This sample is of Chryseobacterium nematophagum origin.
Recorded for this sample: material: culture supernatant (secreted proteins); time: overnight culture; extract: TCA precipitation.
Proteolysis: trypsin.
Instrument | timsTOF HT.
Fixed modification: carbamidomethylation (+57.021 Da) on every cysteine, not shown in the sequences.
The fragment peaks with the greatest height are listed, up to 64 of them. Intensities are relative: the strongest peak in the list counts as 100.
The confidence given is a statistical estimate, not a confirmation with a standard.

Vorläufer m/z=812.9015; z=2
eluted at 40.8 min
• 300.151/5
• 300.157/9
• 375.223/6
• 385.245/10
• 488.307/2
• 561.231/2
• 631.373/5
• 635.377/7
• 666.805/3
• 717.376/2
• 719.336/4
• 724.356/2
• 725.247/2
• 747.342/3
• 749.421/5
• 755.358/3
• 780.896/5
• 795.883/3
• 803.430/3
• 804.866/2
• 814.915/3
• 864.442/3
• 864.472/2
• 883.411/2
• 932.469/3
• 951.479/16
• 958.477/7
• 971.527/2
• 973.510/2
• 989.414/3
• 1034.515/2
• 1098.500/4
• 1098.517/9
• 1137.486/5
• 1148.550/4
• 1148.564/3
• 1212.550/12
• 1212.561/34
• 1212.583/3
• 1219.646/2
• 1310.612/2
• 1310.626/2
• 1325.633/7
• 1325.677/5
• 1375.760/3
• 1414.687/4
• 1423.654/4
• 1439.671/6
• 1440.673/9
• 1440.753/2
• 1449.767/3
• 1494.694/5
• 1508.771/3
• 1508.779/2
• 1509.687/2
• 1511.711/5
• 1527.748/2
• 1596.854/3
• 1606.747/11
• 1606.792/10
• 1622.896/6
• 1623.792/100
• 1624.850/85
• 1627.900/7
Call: IADINM[Oxidation]SDNFIEVK
Confidence in the match: confident, 99%
Competing matches: none
Molecular formula: C70H113N17O25S
Mass error: +4.3 ppm
Explained intensity: 29%
Cleavages seen: 11 of 13
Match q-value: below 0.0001
Explained peaks: y3 375.223, y4 488.307, y5 635.377, y6 749.421, y7 864.442, y8 951.479, y9 1098.517, y10 1212.561, y11 1325.633, y12 1440.673, y13 1511.711, b3 300.157, b10 1137.486, y9-CH4SO 1034.515, y10-CH4SO 1148.564, y12-NH3 1423.654, y13-NH3 1494.694, y13-H2O++ 747.342, b13-CH4SO 1414.687, precursor-CH4SO++ 780.896